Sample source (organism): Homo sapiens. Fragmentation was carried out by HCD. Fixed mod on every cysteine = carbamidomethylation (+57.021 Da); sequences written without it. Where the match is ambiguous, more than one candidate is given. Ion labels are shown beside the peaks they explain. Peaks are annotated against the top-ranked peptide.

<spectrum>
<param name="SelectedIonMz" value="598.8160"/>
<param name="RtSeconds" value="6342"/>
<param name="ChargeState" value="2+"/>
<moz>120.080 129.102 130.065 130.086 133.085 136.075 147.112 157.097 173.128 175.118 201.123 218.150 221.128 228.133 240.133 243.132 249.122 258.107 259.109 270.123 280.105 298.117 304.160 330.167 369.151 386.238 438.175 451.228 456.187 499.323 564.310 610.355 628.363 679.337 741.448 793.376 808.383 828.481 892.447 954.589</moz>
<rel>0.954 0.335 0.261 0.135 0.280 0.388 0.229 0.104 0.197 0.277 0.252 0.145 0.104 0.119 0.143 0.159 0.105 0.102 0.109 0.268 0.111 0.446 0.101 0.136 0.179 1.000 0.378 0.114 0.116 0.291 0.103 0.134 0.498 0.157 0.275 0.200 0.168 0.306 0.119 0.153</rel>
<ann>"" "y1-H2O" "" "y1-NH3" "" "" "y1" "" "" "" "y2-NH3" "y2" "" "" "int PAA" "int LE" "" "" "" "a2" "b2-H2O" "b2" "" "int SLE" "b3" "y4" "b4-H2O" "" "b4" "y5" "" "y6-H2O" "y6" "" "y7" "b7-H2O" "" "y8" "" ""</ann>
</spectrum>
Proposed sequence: [Gln->pyro-Glu]-QWASLELPAAK - high, 99%
Mods: cyclisation to pyroglutamate on the N-terminus; Precursor error: -5.2 ppm; Explained intensity: 59%; Backbone bonds with an ion: 8 of 10; Protein: Cysteine and histidine-rich domain-containing protein 1 (CHORDC1, Q9UHD1); Position in protein: 311-321; Measured neutral mass: 1195.617 Da; Order taken from the database: Q1-W2, P8-A9